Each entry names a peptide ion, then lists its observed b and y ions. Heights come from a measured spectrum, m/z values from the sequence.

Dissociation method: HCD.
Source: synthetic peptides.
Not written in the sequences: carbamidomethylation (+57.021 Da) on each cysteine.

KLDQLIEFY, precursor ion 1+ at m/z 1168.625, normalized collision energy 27
[711.4399,999] b(6)
[987.5510,963] b(8)
[840.4825,912] b(7)
[598.3559,576] b(5)
[485.2718,90] b(4)
[357.2133,69] b(3)
[329.1496,43] y(2)

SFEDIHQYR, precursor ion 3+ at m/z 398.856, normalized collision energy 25
[480.7303,999] y(7)(2+)
[302.1535,429] y(4)(2+)
[358.6956,398] y(5)(2+)
[466.2408,372] y(3)
[554.2645,335] y(8)(2+)
[603.2997,321] y(4)
[416.2090,250] y(6)(2+)
[235.1077,143] b(2)
[338.1823,130] y(2)
[831.4108,70] y(6)
[175.1190,64] y(1)
[716.3839,56] y(5)
[960.4534,13] y(7)
[479.1772,12] b(4)
[364.1503,10] b(3)
[429.1931,2] b(7)(2+)
[592.2613,1] b(5)
[857.3788,1] b(7)

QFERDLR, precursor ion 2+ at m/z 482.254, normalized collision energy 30
[288.2030,999] y(2)
[676.3049,717] b(5)
[175.1190,107] y(1)
[280.1692,48] y(4)(2+)
[789.3890,28] b(6)
[403.2299,19] y(3)
[561.2780,16] b(4)
[418.2247,7] y(6)(2+)
[344.6905,5] y(5)(2+)

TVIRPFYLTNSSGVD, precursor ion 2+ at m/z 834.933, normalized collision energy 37
[877.4930,999] b(7)
[990.5771,854] b(8)
[470.3085,518] b(4)
[1091.6248,477] b(9)
[1436.7533,383] b(13)
[714.4297,368] b(6)
[201.1234,346] b(2)
[1205.6677,297] b(10)
[233.1132,189] y(2)
[439.2502,128] b(7)(2+)
[546.3160,103] b(9)(2+)
[1379.7318,102] b(12)
[495.7922,86] b(8)(2+)
[134.0448,55] y(1)
[1292.6997,51] b(11)
[1468.7430,50] y(13)
[646.8535,49] b(11)(2+)
[314.2074,46] b(3)
[290.1347,42] y(3)
[1355.6591,33] y(12)

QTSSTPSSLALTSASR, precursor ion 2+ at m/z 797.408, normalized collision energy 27
[1089.5898,999] y(11)
[545.2986,213] y(11)(2+)
[230.1135,183] b(2)
[1364.7015,165] y(14)
[705.3890,159] y(7)
[521.2678,127] y(5)
[634.3519,104] y(6)
[1190.6376,87] y(12)
[505.2253,83] b(5)
[420.2201,77] y(4)
[1277.6696,77] y(13)
[905.5051,70] y(9)
[818.4730,70] y(8)
[992.5371,59] y(10)
[595.8224,46] y(12)(2+)
[317.1456,40] b(3)
[404.1776,29] b(4)
[262.1510,24] y(2)
[333.1881,21] y(3)
[175.1190,15] y(1)
[1465.7493,12] y(15)
[682.8544,9] y(14)(2+)
[733.3783,9] y(15)(2+)
[960.4633,7] b(10)
[1073.5474,6] b(11)
[889.4261,5] b(9)
[689.3101,5] b(7)
[1174.5950,2] b(12)
[639.3384,2] y(13)(2+)
[776.3421,2] b(8)